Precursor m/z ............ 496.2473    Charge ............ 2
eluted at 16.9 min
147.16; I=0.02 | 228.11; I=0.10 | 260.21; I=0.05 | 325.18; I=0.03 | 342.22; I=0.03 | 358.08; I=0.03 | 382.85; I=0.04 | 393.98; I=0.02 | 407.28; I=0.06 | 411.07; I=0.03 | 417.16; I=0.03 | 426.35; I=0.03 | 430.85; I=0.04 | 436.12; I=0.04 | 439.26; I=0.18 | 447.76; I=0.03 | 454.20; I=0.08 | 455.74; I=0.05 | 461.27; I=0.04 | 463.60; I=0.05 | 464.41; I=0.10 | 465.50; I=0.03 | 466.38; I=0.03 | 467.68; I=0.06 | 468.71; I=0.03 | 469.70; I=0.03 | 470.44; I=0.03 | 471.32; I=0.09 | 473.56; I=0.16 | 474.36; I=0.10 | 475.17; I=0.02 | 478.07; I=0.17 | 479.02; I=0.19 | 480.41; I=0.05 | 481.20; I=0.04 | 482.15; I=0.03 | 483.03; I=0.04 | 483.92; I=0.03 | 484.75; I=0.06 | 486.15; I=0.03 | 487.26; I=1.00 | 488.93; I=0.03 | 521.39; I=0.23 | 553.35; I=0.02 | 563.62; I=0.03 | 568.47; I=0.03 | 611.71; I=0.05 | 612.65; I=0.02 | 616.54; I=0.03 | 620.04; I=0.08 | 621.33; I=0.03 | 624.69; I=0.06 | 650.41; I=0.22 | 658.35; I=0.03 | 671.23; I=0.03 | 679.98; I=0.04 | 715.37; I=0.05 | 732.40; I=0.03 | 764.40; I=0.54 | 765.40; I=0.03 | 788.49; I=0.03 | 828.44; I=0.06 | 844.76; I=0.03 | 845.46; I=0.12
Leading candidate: GGINENM[Oxidation]IK
Confidence: 99%
Elemental formula: C40H70N12O15S | Mass error: -0.4 ppm | Intensity explained: 57% | Cleavages seen: 7 of 8 | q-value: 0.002 | Precursor neutral mass: 990.480 Da | Residues whose order the peaks leave open: none
Ions assigned:
147.16; I=0.02 (y1) | 228.11; I=0.10 (b3) | 260.21; I=0.05 (y2) | 325.18; I=0.03 (b4-NH3) | 342.22; I=0.03 (b4) | 358.08; I=0.03 (n/a) | 382.85; I=0.04 (n/a) | 393.98; I=0.02 (n/a) | 407.28; I=0.06 (y3) | 411.07; I=0.03 (n/a) | 417.16; I=0.03 (n/a) | 426.35; I=0.03 (n/a) | 430.85; I=0.04 (n/a) | 436.12; I=0.04 (n/a) | 439.26; I=0.18 (y7^2+) | 447.76; I=0.03 (n/a) | 454.20; I=0.08 (b5-NH3) | 455.74; I=0.05 (n/a) | 461.27; I=0.04 (n/a) | 463.60; I=0.05 (n/a) | 464.41; I=0.10 (n/a) | 465.50; I=0.03 (n/a) | 466.38; I=0.03 (n/a) | 467.68; I=0.06 (n/a) | 468.71; I=0.03 (n/a) | 469.70; I=0.03 (n/a) | 470.44; I=0.03 (n/a) | 471.32; I=0.09 (b5) | 473.56; I=0.16 (n/a) | 474.36; I=0.10 (n/a) | 475.17; I=0.02 (n/a) | 478.07; I=0.17 (n/a) | 479.02; I=0.19 (n/a) | 480.41; I=0.05 (n/a) | 481.20; I=0.04 (n/a) | 482.15; I=0.03 (n/a) | 483.03; I=0.04 (n/a) | 483.92; I=0.03 (n/a) | 484.75; I=0.06 (n/a) | 486.15; I=0.03 (n/a) | 487.26; I=1.00 (p-H2O^2+) | 488.93; I=0.03 (n/a) | 521.39; I=0.23 (y4) | 553.35; I=0.02 (n/a) | 563.62; I=0.03 (n/a) | 568.47; I=0.03 (n/a) | 611.71; I=0.05 (n/a) | 612.65; I=0.02 (n/a) | 616.54; I=0.03 (n/a) | 620.04; I=0.08 (n/a) | 621.33; I=0.03 (n/a) | 624.69; I=0.06 (n/a) | 650.41; I=0.22 (y5) | 658.35; I=0.03 (n/a) | 671.23; I=0.03 (n/a) | 679.98; I=0.04 (n/a) | 715.37; I=0.05 (b7-NH3) | 732.40; I=0.03 (b7) | 764.40; I=0.54 (y6) | 765.40; I=0.03 (y6 isotope) | 788.49; I=0.03 (n/a) | 828.44; I=0.06 (b8-NH3) | 844.76; I=0.03 (n/a) | 845.46; I=0.12 (b8)

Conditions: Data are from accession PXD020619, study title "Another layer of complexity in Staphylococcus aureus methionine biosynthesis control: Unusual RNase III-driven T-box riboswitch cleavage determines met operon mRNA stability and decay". The sample originates from Staphylococcus aureus subsp. aureus str. Newman. The sample: strain: Newman; material: cells; medium: chemically defined medium without methionine; treatment: methionine addition after methionine deprivation; dose: 10 mM methionine; time: 60 min after methionine addition; method: Orbitrap Elite, label-free. Digestion: trypsin. Tandem mass spectra were obtained by CID. Fragment tolerance: 0.5 m/z.